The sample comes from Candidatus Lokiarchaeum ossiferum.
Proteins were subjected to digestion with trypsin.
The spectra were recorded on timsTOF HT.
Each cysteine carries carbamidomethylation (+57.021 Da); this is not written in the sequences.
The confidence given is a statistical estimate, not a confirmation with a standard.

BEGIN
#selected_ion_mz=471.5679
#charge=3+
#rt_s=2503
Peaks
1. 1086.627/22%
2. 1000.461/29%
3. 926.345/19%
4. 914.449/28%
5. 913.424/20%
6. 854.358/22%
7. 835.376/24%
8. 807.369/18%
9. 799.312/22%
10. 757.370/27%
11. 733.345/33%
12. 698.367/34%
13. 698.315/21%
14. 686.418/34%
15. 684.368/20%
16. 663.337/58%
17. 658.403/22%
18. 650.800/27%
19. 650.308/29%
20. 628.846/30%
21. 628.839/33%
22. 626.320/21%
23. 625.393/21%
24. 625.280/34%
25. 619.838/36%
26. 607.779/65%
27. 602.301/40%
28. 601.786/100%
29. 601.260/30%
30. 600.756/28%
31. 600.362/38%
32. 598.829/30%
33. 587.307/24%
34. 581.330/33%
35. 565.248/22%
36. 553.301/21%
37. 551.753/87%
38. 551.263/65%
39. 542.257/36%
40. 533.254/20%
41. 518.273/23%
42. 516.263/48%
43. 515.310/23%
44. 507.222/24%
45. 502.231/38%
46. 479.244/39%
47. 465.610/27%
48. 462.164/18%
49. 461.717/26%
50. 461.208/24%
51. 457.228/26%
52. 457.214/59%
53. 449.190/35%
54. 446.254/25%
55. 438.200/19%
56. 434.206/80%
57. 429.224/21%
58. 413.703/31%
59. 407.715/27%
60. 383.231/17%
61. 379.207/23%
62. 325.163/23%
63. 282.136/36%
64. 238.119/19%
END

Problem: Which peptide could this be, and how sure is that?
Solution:
1. IPTTSSYFHFGR | 99%

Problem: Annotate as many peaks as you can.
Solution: y3 (379.207), y6^2 (413.703), y7^2 (457.214), y4 (516.263), y9-H2O^2 (542.257), y9^2 (551.263), b6 (587.307), y10^2 (601.786), y11^2 (650.308), y5 (663.337), y7 (913.424), y8 (1000.461)

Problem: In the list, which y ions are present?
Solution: y3, y4, y5, y6, y7, y8, y9, y10 and y11.

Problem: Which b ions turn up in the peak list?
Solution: b6.

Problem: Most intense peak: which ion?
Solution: Peak m/z 601.786 -> y10^2: the last 10 residues (TTSSYFHFGR), charge 2+.